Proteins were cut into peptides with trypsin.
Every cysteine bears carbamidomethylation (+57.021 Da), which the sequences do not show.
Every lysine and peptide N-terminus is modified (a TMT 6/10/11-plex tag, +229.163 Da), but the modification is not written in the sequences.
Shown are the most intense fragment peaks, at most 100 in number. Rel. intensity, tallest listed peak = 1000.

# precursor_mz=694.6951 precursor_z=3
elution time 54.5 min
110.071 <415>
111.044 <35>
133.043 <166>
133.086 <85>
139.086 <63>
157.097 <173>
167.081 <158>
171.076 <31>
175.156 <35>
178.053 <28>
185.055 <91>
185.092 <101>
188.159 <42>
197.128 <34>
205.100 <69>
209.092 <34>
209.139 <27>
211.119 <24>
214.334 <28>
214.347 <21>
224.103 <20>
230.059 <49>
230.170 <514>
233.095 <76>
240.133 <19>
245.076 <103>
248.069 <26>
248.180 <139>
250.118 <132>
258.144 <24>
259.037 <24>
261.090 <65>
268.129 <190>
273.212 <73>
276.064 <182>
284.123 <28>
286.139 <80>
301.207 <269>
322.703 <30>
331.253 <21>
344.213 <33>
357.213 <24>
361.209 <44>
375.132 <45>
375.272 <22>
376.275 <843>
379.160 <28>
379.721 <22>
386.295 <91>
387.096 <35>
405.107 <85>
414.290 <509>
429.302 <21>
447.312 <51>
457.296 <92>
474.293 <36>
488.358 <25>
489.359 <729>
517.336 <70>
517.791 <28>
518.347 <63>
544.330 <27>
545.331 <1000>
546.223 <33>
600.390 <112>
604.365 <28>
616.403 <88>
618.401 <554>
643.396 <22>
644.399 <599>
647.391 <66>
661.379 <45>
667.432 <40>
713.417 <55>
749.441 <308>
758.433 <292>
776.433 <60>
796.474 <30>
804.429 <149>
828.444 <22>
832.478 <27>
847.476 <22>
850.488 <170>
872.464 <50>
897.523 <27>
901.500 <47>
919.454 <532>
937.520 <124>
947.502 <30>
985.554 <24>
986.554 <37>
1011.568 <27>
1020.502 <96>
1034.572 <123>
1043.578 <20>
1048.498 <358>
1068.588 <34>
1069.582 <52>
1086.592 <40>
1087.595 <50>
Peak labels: 133.043 [imm. C(cam)], 157.097 [internal-PS-CO], 167.081 [internal-PS-H2O], 185.092 [internal-PS], 205.100 [internal-TM-CO], 230.170 [tag ion], 233.095 [internal-TM], 245.076 [internal-DE], 248.069 [internal-CD-CO], 261.090 [internal-ME], 268.129 [internal-PST-H2O], 273.212 [a1], 276.064 [internal-CD], 286.139 [internal-PST], 301.207 [b1], 375.132 [internal-VCD], 376.275 [y1], 386.295 [a2], 387.096 [internal-CDE-H2O], 405.107 [internal-CDE], 414.290 [b2], 489.359 [y2], 517.336 [a3], 517.791 [y7^2+], 545.331 [b3], 546.223 [internal-PSTME], 600.390 [y3-H2O], 616.403 [a4], 618.401 [y3], 644.399 [b4], 749.441 [y4], 776.433 [a5], 804.429 [b5], 832.478 [y5-H2O], 850.488 [y5], 919.454 [b6], 937.520 [y6], 1020.502 [a7], 1034.572 [y7], 1048.498 [b7]
ID: AIMVCDEPSTMELK (confidence 0.99)
Modifications: only the fixed ones; Error: +1.1 ppm; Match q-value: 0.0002; Observed mass: 2081.063 Da; Residues whose order the peaks leave open: none